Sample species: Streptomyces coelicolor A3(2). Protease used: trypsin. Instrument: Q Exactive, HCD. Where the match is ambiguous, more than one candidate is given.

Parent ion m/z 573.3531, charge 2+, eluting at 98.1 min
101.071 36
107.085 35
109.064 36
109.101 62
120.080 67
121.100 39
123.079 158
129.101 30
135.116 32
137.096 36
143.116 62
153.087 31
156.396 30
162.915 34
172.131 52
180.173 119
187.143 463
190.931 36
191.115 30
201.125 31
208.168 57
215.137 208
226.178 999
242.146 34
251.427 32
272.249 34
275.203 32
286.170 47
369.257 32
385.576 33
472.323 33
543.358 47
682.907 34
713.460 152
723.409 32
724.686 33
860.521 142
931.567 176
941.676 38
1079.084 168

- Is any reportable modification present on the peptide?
  Negative.

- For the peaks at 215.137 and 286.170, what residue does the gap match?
  The residue matching the gap of 71.033 is alanine (A), residue mass 71.037.

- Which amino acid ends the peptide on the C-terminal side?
  Arginine (R).

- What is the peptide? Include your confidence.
  TLAFGLALLAR - 99%

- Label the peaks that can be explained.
  * 120.080 = F immonium
* 187.143 = a_2
* 215.137 = b_2
* 242.146 = internal GLA
* 286.170 = b_3
* 472.323 = y_4
* 543.358 = y_5
* 713.460 = y_7
* 860.521 = y_8
* 931.567 = y_9

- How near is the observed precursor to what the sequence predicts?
  Using the theoretical m/z of 573.3557, one obtains an error of -4.5 ppm.

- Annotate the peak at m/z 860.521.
  m/z 860.521 represents y_8, namely the last 8 residues (FGLALLAR), charge 1+.

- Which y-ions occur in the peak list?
  y4, y5, y7, y8 and y9.

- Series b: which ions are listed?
  b2 and b3.